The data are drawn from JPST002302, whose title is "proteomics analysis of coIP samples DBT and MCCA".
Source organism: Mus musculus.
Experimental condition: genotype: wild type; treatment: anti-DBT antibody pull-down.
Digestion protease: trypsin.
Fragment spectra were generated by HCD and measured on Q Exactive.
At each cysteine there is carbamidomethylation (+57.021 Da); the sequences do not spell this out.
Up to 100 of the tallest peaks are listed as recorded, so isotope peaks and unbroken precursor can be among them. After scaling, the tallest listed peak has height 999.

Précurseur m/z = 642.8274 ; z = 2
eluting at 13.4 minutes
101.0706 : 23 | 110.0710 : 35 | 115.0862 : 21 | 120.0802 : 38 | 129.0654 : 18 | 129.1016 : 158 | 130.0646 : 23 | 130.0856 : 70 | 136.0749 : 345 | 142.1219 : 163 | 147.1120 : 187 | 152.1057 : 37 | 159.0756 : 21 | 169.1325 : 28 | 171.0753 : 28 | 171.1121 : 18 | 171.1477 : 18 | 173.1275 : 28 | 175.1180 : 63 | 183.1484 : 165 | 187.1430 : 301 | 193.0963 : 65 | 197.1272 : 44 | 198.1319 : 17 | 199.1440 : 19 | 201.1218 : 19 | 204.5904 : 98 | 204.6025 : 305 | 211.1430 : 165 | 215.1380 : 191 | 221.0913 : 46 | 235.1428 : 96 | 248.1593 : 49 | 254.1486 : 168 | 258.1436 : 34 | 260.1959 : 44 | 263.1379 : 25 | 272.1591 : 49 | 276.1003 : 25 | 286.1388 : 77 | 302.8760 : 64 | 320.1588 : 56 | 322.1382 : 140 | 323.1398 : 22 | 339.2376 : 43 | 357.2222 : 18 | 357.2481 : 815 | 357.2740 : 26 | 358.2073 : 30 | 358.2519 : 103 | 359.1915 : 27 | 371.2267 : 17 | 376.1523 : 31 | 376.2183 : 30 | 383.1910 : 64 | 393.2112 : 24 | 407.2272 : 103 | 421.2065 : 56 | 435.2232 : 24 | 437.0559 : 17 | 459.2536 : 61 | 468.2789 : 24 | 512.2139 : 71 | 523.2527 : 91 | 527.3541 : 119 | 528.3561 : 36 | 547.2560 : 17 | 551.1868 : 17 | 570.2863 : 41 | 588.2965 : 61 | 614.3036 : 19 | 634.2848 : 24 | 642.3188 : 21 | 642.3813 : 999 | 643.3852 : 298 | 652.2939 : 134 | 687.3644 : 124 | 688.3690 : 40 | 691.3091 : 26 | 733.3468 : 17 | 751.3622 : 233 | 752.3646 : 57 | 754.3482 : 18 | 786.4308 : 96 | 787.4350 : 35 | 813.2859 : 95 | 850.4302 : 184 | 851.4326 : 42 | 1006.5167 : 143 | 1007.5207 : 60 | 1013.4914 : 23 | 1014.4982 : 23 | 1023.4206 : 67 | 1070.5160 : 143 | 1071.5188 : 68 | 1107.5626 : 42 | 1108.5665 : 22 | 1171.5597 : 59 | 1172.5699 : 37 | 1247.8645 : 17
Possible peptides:
1. ITGYVVEM(ox)QTK (99%)
Modified residues: oxidation on M8
Monoisotopic mass: 1283.6431 Da
Error: -2.2 ppm
Cleavages seen: 10 of 10
Protein match: Titin (Ttn, A2ASS6)
Protein positions: 27116-27126
Stretches of unproven order: none
Peak annotations:
136.0749 → imm Y
187.1430 → a2
751.3622 → y6
215.1380 → b2
147.1120 → y1
850.4302 → y7
254.1486 → b3-H2O
129.1016 → y1-H2O
1006.5167 → y9-CH4SO
1070.5160 → y9
322.1382 → TGY internal
652.2939 → y5
687.3644 → y6-CH4SO
407.2272 → a4
786.4308 → y7-CH4SO
523.2527 → y4
130.0856 → y1-NH3
1071.5188 → y9 13C
588.2965 → y5-CH4SO
459.2536 → y4-CH4SO
1007.5207 → y9-CH4SO 13C
1171.5597 → y10
752.3646 → y6 13C
320.1588 → GYV internal
421.2065 → TGYV internal
272.1591 → b3
248.1593 → y2
197.1272 → b2-H2O
851.4326 → y7 13C
1107.5626 → y10-CH4SO
688.3690 → y6-CH4SO 13C
1172.5699 → y10 13C
787.4350 → y7-CH4SO 13C
376.1523 → VEM(ox) internal
376.2183 → y3
358.2073 → y3-H2O
359.1915 → y3-NH3
435.2232 → b4
634.2848 → y5-H2O
1013.4914 → y8
1014.4982 → y8 13C
101.0706 → imm Q
323.1398 → TGY internal 13C
1108.5665 → y10-CH4SO 13C
733.3468 → y6-H2O